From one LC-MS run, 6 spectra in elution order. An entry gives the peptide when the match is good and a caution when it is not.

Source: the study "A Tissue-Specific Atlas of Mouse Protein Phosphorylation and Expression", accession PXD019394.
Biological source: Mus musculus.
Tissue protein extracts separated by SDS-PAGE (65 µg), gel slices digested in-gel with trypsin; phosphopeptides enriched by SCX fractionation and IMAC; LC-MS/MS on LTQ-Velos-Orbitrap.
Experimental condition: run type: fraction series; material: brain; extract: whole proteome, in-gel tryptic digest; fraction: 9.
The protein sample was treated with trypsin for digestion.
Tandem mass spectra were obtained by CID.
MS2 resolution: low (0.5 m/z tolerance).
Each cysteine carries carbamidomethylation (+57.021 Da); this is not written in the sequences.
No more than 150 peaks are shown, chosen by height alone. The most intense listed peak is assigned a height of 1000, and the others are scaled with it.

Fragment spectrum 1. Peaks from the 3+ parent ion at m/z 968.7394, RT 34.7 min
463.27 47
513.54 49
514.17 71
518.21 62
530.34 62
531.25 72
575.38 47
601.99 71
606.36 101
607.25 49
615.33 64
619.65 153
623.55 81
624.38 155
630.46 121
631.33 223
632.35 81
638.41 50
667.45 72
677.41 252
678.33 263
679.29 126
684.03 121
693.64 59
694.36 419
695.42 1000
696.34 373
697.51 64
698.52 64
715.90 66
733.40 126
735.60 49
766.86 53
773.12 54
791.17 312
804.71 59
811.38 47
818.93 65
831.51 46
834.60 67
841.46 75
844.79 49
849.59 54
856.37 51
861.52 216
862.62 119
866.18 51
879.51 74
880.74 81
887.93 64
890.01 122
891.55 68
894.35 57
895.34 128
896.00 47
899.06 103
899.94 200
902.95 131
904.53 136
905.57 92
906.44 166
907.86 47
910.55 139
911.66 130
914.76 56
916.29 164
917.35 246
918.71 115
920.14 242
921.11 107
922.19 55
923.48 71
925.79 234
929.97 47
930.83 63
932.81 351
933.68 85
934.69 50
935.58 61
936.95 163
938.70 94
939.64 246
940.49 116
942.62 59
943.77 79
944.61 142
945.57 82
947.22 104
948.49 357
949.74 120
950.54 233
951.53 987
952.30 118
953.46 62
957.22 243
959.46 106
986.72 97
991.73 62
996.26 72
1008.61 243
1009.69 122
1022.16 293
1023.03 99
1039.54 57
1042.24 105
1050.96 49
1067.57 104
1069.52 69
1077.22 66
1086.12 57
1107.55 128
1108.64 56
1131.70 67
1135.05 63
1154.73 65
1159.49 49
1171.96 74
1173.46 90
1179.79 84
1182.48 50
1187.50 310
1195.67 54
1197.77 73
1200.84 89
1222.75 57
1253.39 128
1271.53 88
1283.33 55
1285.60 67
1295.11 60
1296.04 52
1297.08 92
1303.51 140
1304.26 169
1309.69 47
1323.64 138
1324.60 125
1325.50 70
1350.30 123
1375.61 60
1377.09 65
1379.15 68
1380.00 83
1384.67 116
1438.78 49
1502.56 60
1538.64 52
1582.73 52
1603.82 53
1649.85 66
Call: HCTDQQSENHEVDTDVFGASCTTHK isolated at M+1
P(correct): 98%
Modified residues: only the fixed ones
Interpreted peaks: y8 (861.52) | y9 (1008.61) | y10 (1107.55) | y12 (1323.64) | y17^2+ (959.46) | y19^2+ (1067.57) | y21^2+ (1195.67) | y22^2+ (1253.39) | y23^2+ (1303.51) | b4 (514.17) | b11^2+ (684.03) | b13^2+ (791.17) | b14^2+ (841.46) | b15^2+ (899.06) | b16^2+ (948.49) | b17^2+ (1022.16) | b24^2+ (1379.15) | b15-H2O^2+ (890.01) | y6 or b12^2+ (733.40) | y8 13C (862.62) | y9 13C (1009.69) | y10 13C (1108.64) | y12 13C (1324.60)

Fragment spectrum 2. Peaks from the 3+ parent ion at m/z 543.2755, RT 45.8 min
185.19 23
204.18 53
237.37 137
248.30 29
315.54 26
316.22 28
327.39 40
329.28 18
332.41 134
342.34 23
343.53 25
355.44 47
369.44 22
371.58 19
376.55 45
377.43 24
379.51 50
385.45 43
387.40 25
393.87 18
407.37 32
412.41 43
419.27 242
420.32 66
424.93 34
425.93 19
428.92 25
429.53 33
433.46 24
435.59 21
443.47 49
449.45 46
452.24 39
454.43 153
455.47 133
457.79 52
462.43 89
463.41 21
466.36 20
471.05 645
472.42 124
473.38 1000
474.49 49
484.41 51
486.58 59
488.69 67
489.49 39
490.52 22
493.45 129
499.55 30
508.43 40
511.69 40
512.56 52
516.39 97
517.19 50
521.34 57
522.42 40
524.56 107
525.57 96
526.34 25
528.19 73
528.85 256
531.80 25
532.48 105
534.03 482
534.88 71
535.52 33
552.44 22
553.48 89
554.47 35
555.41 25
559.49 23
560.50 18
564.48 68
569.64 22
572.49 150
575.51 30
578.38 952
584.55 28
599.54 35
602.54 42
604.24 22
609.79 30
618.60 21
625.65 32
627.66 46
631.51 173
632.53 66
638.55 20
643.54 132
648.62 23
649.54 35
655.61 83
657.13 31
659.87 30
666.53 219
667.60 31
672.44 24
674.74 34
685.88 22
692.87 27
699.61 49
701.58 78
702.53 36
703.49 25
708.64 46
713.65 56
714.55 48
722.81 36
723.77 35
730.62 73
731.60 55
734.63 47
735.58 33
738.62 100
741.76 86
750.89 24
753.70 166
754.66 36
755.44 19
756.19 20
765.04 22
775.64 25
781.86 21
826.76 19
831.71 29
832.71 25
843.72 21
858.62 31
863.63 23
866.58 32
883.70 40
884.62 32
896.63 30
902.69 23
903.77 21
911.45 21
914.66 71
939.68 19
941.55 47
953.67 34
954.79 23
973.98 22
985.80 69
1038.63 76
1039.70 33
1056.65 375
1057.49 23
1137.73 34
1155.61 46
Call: LIASVADDEAAVPNN[Deamidated]K
P(correct): 55%
Lower-ranked matches: LIASVADDEAAVPN[Deamidated]NK [35%]
The site of the modification is ambiguous.
Interpreted peaks under the best match: y4 (473.38) | y4^2+ (237.37) | y5 (572.49) | y6 (643.54) | b4 (385.45) | b9 (914.66) | b10^2+ (493.45) | b11 (1056.65) | b12^2+ (578.38) | b15^2+ (741.76) | y9-H2O^2+ (471.05) | y4 13C (474.49) | b11 13C (1057.49)

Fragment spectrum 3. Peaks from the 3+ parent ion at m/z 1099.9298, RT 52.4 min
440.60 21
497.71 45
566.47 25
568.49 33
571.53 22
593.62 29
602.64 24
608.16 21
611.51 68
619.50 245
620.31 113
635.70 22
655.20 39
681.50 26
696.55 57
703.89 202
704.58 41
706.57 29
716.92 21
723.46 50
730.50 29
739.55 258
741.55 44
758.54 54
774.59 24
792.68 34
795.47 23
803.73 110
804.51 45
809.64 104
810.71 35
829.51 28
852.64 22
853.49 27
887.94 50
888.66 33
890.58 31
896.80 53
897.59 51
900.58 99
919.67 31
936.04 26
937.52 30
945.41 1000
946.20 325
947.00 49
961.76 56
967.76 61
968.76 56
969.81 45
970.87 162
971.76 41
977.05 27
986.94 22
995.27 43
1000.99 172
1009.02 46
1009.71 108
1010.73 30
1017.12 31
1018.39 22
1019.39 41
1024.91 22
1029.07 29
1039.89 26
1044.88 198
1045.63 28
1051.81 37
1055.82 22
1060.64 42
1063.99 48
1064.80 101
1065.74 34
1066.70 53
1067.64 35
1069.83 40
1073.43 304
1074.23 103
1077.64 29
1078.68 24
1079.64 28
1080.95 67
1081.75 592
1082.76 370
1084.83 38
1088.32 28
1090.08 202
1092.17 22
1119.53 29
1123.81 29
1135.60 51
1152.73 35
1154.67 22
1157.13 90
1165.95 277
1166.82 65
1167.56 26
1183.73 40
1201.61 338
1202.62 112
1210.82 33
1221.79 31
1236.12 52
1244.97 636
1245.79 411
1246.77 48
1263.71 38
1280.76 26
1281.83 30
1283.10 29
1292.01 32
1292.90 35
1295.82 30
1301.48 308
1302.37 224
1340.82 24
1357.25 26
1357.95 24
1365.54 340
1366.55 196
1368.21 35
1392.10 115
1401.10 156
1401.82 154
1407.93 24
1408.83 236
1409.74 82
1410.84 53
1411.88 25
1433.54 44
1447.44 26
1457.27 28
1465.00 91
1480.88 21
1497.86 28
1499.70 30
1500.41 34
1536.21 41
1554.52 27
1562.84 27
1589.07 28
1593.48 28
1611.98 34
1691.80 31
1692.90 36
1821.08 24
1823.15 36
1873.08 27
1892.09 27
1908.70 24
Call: ILAAQAQLSAQGGAQPSVEAPAPPRPTATQ[Deamidated]LTR
P(correct): 60%
Lower-ranked matches: ILAAQAQLSAQGGAQ[Deamidated]PSVEAPAPPRPTATQLTR [5%]
The site of the modification is ambiguous.
Interpreted peaks under the best match: y5 (619.50) | y9 (1044.88) | y13^2+ (703.89) | y14^2+ (739.55) | y18^2+ (945.41) | y19^2+ (1009.71) | y21^2+ (1073.43) | y24^2+ (1201.61) | y25^2+ (1244.97) | y26^2+ (1301.48) | y27^2+ (1365.54) | y28^2+ (1401.10) | b6 (568.49) | b7 (696.55) | b8 (809.64) | b10 (967.76) | b12 (1152.73) | b14 (1280.76) | b15 (1408.83) | b19 (1821.08) | b20 (1892.09) | y21-H2O^2+ (1064.80) | y23-H2O^2+ (1157.13) | y5 13C (620.31) | b8 13C (810.71) | b15 13C (1409.74)

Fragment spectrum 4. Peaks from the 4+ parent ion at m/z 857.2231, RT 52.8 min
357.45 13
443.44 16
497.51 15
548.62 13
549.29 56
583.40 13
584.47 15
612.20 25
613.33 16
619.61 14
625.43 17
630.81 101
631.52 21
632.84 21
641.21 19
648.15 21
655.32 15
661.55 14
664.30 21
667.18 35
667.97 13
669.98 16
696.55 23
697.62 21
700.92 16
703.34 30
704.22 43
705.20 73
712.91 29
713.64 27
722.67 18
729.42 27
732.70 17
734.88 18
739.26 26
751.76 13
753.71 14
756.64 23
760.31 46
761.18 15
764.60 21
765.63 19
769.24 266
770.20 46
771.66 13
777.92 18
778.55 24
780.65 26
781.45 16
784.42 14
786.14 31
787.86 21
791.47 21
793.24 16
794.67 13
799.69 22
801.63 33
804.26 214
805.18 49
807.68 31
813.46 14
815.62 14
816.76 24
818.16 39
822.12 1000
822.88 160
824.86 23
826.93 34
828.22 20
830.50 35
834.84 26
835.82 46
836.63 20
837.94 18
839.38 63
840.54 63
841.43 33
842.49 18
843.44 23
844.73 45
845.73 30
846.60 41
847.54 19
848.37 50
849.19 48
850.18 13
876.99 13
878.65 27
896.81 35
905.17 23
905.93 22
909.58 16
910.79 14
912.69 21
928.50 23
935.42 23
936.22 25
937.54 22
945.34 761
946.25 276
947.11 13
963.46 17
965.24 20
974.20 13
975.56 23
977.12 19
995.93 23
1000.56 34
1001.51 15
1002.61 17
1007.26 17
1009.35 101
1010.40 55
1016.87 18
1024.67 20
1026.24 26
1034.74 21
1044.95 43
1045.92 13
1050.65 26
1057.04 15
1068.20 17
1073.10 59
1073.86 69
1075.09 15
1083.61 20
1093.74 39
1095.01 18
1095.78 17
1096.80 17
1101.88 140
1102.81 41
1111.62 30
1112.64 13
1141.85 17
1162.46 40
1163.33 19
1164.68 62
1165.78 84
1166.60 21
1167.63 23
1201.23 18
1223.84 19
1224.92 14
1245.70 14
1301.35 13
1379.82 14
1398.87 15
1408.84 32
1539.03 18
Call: KILAAQAQLSAQGGAQPSVEAPAPPRPTATQLTR isolated at M+1
P(correct): 60%
Lower-ranked matches: KILAAQAQLSAQGGAQPSVEAPAPPRPTATQ[Deamidated]LTR [15%]
A deamidated peptide is hard to tell from a heavier isotope of the unmodified one.
Interpreted peaks under the best match: y18^2+ (945.34) | y18^3+ (630.81) | y19^2+ (1009.35) | y21^2+ (1073.10) | y22^2+ (1101.88) | y23^2+ (1165.78) | b7 (696.55) | b9 (937.54) | b10 (1024.67) | b15 (1408.84) | b16^2+ (769.24)

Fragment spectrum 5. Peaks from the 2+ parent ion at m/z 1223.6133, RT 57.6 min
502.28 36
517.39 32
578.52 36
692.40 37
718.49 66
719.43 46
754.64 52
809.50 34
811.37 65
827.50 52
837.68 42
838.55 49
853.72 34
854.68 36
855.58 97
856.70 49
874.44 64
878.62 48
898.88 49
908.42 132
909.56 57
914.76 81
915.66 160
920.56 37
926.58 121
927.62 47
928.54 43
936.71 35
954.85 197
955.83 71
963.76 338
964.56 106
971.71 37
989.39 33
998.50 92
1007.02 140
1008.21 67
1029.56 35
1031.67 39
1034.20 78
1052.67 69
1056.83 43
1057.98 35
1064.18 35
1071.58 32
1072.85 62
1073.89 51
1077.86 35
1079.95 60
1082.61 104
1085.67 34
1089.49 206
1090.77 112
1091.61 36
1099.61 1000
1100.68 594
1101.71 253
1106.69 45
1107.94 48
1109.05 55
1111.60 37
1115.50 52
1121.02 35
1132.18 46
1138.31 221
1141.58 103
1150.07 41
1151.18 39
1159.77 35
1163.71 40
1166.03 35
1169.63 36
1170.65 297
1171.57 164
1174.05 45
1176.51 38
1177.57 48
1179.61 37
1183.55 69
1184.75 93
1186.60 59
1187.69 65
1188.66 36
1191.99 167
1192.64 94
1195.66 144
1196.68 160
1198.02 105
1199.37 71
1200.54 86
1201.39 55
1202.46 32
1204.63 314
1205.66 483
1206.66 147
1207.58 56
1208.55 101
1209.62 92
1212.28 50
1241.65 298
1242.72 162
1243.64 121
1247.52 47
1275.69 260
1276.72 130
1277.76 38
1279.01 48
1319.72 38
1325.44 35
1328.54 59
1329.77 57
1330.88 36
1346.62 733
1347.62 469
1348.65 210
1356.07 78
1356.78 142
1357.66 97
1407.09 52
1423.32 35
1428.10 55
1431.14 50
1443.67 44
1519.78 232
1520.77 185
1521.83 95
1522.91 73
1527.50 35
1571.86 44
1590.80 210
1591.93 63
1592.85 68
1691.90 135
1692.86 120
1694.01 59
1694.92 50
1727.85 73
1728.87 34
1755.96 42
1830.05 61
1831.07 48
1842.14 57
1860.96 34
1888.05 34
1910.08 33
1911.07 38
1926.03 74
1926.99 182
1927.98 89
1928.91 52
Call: VAVYSPHTAYDAAPQGVNSWLAK isolated at M+1
P(correct): 99%
Modified residues: none
Interpreted peaks: y4 (517.39) | y6 (718.49) | y8 (874.44) | y10 (1099.61) | y11 (1170.65) | y12 (1241.65) | y13 (1356.78) | y14 (1519.78) | y15 (1590.80) | y16 (1691.90) | y18 (1926.03) | y18^2+ (963.76) | y19^2+ (1007.02) | y21^2+ (1138.31) | b9 (926.58) | b10 (1089.49) | b11 (1204.63) | b12 (1275.69) | b13 (1346.62) | b14 (1443.67) | b15 (1571.86) | b17 (1727.85) | y10-NH3 (1082.61) | b5-H2O (502.28) | b9-H2O (908.42) | b10-H2O (1071.58) | b11-H2O (1186.60) | a8 (827.50) | b8 or b17-H2O^2+ (855.58) | b9-H2O 13C (909.56) | b9 13C (927.62) | y10 13C (1100.68) | y11 13C (1171.57) | y12 13C (1242.72) | b12 13C (1276.72) | b13 13C (1347.62) | y13 13C (1357.66) | y14 13C (1520.77) | y15 13C (1591.93) | y16 13C (1692.86) | b17 13C (1728.87)

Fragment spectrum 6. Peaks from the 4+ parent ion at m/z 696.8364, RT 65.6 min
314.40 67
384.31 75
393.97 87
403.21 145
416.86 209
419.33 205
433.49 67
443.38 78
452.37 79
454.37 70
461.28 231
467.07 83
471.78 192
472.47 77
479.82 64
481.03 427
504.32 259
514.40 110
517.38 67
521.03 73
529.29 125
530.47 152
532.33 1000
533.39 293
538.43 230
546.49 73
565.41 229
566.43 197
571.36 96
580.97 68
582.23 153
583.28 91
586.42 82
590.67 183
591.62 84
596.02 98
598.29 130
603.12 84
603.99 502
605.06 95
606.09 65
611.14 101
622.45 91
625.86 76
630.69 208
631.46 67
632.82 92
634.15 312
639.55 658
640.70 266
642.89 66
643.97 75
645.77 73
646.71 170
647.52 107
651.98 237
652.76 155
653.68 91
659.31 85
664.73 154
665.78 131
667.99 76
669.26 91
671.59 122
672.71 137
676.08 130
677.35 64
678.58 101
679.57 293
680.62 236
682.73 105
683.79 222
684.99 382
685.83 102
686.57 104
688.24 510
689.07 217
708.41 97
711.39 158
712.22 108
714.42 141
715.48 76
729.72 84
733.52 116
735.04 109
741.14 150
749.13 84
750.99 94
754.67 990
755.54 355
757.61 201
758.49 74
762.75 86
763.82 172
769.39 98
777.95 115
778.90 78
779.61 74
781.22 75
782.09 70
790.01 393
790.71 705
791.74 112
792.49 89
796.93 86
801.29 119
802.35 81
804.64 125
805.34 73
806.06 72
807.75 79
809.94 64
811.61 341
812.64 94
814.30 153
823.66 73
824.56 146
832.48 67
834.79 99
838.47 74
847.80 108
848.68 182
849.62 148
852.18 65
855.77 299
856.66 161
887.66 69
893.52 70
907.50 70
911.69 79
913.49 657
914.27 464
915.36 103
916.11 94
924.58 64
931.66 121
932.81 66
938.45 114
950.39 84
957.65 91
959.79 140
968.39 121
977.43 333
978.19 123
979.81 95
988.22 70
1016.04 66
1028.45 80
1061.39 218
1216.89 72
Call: EHHLSEVQN[Deamidated]MASEEKLEQVLSSMK
P(correct): 55%
Lower-ranked matches: EHHLSEVQ[Deamidated]NMASEEKLEQVLSSMK [35%]
The site of the modification is ambiguous.
Interpreted peaks under the best match: y5 (565.41) | y13^2+ (754.67) | y14^2+ (790.01) | y15^2+ (855.77) | y17^2+ (977.43) | y18^3+ (684.99) | b4 (517.38) | b7 (832.48) | b7^2+ (416.86) | b8^2+ (481.03) | b9^2+ (538.43) | b10^2+ (603.99) | b11^2+ (639.55) | b14^2+ (811.61)